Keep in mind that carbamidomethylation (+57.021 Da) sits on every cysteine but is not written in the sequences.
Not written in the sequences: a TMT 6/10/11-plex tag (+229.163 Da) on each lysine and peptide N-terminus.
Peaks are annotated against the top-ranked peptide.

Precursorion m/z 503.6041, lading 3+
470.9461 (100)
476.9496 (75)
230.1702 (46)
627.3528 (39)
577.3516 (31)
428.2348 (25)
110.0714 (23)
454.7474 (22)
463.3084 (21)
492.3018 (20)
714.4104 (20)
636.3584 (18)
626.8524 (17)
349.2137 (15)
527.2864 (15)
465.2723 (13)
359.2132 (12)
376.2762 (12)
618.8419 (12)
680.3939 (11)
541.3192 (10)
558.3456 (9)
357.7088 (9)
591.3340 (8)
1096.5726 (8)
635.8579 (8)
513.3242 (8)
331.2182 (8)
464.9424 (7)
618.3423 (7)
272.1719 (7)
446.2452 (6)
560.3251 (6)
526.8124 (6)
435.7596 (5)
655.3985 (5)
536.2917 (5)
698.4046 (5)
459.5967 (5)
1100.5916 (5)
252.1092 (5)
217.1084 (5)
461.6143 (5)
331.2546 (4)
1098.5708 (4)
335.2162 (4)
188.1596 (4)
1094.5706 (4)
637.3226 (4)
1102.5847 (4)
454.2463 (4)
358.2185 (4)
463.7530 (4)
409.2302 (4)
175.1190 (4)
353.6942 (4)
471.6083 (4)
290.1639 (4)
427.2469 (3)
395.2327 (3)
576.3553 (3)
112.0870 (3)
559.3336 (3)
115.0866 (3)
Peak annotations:
110.0714: H immonium
112.0870: R-NH3 immonium
230.1702: tag ion
252.1092: internal-HN
331.2182: a1
349.2137: b4-H3PO4++
357.7088: y4++
359.2132: b1
376.2762: y1
427.2469: y5-NH3++
428.2348: b2-H3PO4
435.7596: y5++
463.3084: y2
470.9461: prec-H3PO4+++
492.3018: y6++
526.8124: y7-H3PO4++
541.3192: b3-H3PO4
560.3251: y3-NH3
577.3516: y3
714.4104: y4
Best candidate: ES(+79.97)IRHNSK
Certainty: secure, 99%
Other contenders: none close
PTMs: phosphorylation on S2; Monoisotopic mass: 1507.7914 Da; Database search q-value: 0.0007; Source protein: SANT domain-containing protein (PF3D7_1225200, Q8I5G5); Protein positions: 783-790; Protein's organism: Plasmodium falciparum; Residues the ladder does not order: none

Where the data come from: Organism(s): Plasmodium falciparum 3D7. Experimental condition: strain: 3D7 DiCre PP7-HA:loxP; material: schizonts (saponin-lysed parasite pellet); medium: RPMI 1640 with Albumax II in human erythrocytes; extract: SMOAC phosphopeptide enrichment, basic reversed-phase fractionation; tmt channels: vehicle (DMSO) vs rapamycin-induced PP7 disruption, 5 each; fraction: fraction 4. Proteolysis: trypsin. Mass spectrometer: Orbitrap Eclipse. Fragmentation method: HCD.